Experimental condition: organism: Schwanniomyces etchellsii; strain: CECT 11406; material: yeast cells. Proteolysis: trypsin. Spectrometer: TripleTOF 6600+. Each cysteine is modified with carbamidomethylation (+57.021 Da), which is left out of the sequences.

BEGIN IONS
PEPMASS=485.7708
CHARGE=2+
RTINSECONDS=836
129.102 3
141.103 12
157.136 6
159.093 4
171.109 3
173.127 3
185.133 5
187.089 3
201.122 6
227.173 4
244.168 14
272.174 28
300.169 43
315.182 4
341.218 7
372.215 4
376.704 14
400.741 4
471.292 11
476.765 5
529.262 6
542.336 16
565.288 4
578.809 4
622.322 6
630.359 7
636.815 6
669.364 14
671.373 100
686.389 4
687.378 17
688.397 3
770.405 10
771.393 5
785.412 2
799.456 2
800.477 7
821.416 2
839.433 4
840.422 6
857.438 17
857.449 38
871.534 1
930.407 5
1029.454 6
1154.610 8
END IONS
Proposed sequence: IWEAVQPK, probability 0.99
PTMs: none | Chemical formula: C46H71N11O12 | Calculated mass: 969.5284 Da | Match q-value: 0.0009 | Measured neutral mass: 969.527 Da
Marked peaks: y6 (671.373) | b2 (300.169) | y7 (857.449) | a2 (272.174) | y5 (542.336) | y2 (244.168) | y4 (471.292) | y7-NH3 (840.422) | precursor-H2O++ (476.765) | y7-H2O (839.433) | imm W (159.093) | y1-H2O (129.102)